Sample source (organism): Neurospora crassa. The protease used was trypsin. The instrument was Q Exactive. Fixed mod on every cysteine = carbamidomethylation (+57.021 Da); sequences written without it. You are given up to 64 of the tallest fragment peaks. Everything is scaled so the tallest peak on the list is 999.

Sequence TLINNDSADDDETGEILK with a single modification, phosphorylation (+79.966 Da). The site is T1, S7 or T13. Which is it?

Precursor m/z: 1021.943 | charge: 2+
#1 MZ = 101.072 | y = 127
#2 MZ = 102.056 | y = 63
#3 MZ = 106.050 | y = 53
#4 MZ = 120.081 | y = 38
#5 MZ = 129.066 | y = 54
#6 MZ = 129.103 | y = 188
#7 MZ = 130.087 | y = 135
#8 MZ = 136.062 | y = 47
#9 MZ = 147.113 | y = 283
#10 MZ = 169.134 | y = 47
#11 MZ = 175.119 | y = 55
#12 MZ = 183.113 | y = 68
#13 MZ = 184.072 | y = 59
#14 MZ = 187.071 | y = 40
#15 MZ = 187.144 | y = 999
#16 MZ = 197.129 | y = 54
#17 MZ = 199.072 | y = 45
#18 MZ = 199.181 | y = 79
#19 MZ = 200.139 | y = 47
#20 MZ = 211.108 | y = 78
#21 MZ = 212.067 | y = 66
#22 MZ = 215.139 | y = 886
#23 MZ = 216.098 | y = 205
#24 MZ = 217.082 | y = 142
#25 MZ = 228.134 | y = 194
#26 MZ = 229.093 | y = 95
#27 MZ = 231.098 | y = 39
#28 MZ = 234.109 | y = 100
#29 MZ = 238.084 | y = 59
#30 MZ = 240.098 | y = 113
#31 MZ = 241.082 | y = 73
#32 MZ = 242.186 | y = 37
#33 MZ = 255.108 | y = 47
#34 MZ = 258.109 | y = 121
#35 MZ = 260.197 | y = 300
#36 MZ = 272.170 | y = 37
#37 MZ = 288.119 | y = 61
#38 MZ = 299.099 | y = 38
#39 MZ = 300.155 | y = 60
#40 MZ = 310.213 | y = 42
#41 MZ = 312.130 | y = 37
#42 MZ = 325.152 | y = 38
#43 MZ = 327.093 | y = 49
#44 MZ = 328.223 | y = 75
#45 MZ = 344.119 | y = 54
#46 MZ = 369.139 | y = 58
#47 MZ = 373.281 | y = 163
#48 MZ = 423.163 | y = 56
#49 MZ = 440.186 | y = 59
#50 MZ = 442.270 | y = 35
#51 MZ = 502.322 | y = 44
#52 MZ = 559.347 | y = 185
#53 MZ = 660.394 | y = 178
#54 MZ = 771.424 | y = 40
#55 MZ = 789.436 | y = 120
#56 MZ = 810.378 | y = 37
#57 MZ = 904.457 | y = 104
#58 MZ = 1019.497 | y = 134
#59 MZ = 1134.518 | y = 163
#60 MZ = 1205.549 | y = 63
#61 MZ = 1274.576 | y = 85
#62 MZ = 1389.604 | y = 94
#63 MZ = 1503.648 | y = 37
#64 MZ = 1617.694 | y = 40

ion(s): b2 at 215.139, b3 at 328.223 and b4 at 442.270 | fits: S7 | does not fit: T1. Fits S7, not T13: y6 at 660.394, y9 at 1019.497 and y10 at 1134.518. The modification is placed on S7, which gives TLINNDS(ph)ADDDETGEILK.

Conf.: 0.99
Ions assigned:
y1: 147.113
y2: 260.197
y3: 373.281
y4: 502.322
y5: 559.347
y6: 660.394
y7: 789.436
y8: 904.457
y9: 1019.497
y10: 1134.518
y11: 1205.549
b2: 215.139
b3: 328.223
b4: 442.270
y1-18: 129.103
y1-17: 130.087
y2-18: 242.186
y7-18: 771.424
y12-98: 1274.576
y13-98: 1389.604
y14-98: 1503.648
y15-98: 1617.694
b2-18: 197.129
b3-18: 310.213
a2: 187.144
internal-AD: 187.071
internal-IN-28: 200.139
internal-IN: 228.134
internal-NN: 229.093
internal-ET: 231.098
internal-ETG: 288.119
internal-GEI: 300.155
internal-NND: 344.119
imm. E: 102.056